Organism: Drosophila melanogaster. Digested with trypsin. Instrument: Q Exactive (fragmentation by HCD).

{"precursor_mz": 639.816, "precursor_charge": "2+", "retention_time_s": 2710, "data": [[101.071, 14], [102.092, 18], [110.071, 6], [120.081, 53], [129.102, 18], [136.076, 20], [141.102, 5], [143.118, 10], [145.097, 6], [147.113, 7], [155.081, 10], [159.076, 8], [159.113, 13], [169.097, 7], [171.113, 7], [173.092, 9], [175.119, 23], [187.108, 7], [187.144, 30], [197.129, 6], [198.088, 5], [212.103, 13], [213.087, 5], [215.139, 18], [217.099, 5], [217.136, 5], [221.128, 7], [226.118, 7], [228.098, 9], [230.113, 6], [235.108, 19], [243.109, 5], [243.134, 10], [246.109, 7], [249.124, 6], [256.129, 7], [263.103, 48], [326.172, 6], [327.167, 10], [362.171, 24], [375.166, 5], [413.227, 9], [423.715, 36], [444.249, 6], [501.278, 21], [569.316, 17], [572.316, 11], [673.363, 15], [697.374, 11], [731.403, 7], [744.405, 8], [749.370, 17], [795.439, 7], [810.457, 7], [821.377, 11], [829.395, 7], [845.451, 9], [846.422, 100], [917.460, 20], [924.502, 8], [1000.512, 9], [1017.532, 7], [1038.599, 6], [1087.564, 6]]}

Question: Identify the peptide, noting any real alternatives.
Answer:
1. FDVAPGNQQFR | firm, 99%

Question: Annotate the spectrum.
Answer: 101.071 -> immonium Q, 120.081 -> immonium F, 141.102 -> internal AP-28, 143.118 -> internal VA-28, 155.081 -> internal PG, 169.097 -> internal AP, 171.113 -> internal VA, 175.119 -> y1, 226.118 -> internal APG, 235.108 -> a2, 243.109 -> internal NQ, 263.103 -> b2, 362.171 -> b3, 423.715 -> y7(2+), 749.370 -> y6, 846.422 -> y7, 917.460 -> y8